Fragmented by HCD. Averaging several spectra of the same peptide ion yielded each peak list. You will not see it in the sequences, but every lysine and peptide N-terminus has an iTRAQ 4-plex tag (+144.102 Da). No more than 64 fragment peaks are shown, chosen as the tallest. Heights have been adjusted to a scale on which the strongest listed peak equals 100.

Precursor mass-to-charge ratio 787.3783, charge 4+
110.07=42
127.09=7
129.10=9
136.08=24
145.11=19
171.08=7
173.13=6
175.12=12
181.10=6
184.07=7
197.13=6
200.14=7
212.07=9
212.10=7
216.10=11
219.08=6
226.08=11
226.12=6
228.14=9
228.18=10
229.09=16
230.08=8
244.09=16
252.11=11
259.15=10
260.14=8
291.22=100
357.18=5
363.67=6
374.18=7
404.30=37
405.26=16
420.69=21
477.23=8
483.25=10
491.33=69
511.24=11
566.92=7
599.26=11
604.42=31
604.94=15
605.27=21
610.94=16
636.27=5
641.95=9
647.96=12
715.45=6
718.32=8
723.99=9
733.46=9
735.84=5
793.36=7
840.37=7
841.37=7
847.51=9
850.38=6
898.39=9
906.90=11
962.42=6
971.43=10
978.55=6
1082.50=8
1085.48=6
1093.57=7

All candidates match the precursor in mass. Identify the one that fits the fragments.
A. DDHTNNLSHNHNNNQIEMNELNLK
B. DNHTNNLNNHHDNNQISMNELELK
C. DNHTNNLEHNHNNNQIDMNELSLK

C, namely DNHTNNLEHNHNNNQIDMNELSLK.

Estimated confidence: 99%
Fragment ions: 291.22 is y1 | 404.30 is y2 | 491.33 is y3 | 604.42 is y4 | 733.46 is y5 | 847.51 is y6 | 978.55 is y7 | 1093.57 is y8 | 260.14 is b1 | 374.18 is b2 | 511.24 is b3 | 363.67 is b5^2 | 840.37 is b6 | 420.69 is b6^2 | 477.23 is b7^2 | 1082.50 is b8 | 735.84 is b11^2 | 566.92 is b13^3 | 906.90 is b14^2 | 604.94 is b14^3 | 715.45 is y5-H2O | 841.37 is b13-NH3^2 | 898.39 is b14-NH3^2 | 962.42 is b15-NH3^2 | 483.25 is a3 | 200.14 is int(NL-CO) | 216.10 is int(TN) | 226.08 is int(NE-H2O) | 228.14 is int(NL) | 229.09 is int(NN) | 244.09 is int(NE) | 252.11 is int(NH) | 357.18 is int(NLE) | 110.07 is imm H | 145.11 is whole tag | 605.27 is b14^3 M+1